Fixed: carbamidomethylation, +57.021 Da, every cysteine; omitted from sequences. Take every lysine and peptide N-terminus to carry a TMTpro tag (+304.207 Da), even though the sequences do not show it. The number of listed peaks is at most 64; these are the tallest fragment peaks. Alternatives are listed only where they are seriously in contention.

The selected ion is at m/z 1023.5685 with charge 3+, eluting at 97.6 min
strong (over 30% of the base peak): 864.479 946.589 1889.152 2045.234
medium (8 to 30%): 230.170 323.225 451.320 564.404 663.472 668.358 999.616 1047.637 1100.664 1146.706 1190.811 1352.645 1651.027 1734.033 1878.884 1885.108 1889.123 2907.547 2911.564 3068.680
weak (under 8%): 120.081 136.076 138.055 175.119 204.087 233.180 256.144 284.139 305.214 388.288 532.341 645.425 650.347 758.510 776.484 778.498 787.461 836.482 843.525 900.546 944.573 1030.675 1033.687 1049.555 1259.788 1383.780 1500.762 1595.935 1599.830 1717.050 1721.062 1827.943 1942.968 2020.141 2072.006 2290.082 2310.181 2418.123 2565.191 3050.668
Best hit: NLILKPGGSLDGMDMLQNFLQR (0.90)
Modified residues: only the fixed ones | Molecular formula: C123[13C]14H228N32[15N]4O38S2 | Precursor error: +0.9 ppm | Explained intensity: 14% | Cleavages seen: 7 of 21 | Source protein: Neurolysin, mitochondrial (Nln, P42676) | Protein positions: 667-688 | Stretches of unproven order: N1-L2, P6-D11, G12-D14, M15-Q21
Annotated peaks: immonium F (120.081) | y(1) (175.119) | whole tag (305.214) | b(2) (532.341) | b(3) (645.425) | b(4) (758.510) | y(8) (1049.555) | b(5) (1190.811) | y(11) (1352.645) | b(11) (1717.050) | y(17) (1878.884) | b(14) (2020.141) | parent (3068.680)

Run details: The sample comes from Rattus norvegicus. The sample: material: hippocampus; time: young adult (8 weeks old at start); tmt mix: ethanol gavage and water gavage rats; fraction: 21. The digestion used trypsin. The mass spectrometer was Q Exactive HF.